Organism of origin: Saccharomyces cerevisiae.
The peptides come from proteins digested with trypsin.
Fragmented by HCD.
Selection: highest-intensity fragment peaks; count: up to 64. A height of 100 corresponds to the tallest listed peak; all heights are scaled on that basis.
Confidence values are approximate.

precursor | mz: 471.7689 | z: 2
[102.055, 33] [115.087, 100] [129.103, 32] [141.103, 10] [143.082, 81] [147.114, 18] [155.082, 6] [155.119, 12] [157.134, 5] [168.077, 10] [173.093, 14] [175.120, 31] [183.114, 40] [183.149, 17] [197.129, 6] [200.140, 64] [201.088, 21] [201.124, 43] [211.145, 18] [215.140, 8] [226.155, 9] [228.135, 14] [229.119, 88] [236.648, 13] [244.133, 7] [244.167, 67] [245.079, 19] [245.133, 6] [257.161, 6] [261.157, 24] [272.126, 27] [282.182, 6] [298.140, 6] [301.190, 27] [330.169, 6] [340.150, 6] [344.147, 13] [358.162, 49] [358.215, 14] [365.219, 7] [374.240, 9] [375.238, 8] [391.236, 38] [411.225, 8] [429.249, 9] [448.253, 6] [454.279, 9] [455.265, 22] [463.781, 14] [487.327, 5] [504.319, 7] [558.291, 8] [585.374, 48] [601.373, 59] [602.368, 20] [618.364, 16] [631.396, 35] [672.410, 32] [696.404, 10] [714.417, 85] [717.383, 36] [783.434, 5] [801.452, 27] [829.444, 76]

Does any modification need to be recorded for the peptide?
No modifications to list.

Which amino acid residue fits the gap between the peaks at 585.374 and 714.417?
Observed 129.043, residue mass 129.043, matched to glutamate (E).

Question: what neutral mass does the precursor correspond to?
Using (m/z − 1.00728) × 2, the mass is 941.523 Da.

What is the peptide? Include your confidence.
1) LDELPTVR: 0.99

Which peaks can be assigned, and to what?
229.119 is b2; 714.417 is y6; 829.444 is y7; 358.162 is b3; 585.374 is y5; 201.124 is a2; 102.055 is Imm-E; 175.120 is y1; 455.265 is y4-NH3; 228.135 is y4-NH3^2; 236.648 is y4^2; 696.404 is y6-H2O; 454.279 is y4-H2O; 375.238 is y3; 340.150 is b3-H2O; 257.161 is y2-NH3; 330.169 is a3

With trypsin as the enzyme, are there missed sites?
Missed sites: 0.

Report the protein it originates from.
Large ribosomal subunit protein uL29m (MRPL4, P36517), residues 295 to 302.